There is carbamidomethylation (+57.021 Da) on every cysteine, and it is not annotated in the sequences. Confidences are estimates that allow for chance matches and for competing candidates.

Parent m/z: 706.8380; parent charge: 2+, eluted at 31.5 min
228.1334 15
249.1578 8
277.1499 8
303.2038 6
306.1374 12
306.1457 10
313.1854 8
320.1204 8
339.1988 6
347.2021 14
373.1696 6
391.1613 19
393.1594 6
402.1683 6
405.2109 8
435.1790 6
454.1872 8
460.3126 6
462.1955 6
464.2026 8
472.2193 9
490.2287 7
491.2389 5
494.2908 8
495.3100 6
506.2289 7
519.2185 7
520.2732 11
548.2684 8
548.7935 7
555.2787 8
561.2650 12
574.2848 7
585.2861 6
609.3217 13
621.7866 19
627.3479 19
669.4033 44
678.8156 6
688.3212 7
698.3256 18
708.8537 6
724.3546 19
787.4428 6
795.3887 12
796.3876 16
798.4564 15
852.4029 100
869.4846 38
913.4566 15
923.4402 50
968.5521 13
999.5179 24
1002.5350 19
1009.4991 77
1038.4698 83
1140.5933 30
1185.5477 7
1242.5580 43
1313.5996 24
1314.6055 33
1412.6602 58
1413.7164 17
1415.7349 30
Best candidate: VAGFDAGADDYLAK [0.99]
Chemical formula: C63H93N15O22; Calculated mass: 1411.6620 Da; Precursor mass error: -0.4 ppm; Bonds covered: 10 of 13; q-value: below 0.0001; Precursor neutral mass: 1411.661 Da
Ions assigned: 494.29 [y4], 609.32 [y5], 724.35 [y6], 795.39 [y7], 852.40 [y8], 923.44 [y9], 1038.47 [y10], 1185.55 [y11], 1242.56 [y12], 621.79 [y12^2+], 1313.60 [y13], 228.13 [b3], 490.23 [b5], 561.27 [b6], 472.22 [b5-H2O], 698.33 [prec-NH3^2+], 1412.66 [prec], 320.12 [int GFD], 391.16 [int AGFD], 1314.61 [y13 isotope]

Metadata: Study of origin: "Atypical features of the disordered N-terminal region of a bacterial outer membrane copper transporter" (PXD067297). Origin (species): Caulobacter vibrioides NA1000. Experimental condition: strain: NA1000; medium: PYE. Digest: trypsin. Acquisition was done on timsTOF Pro.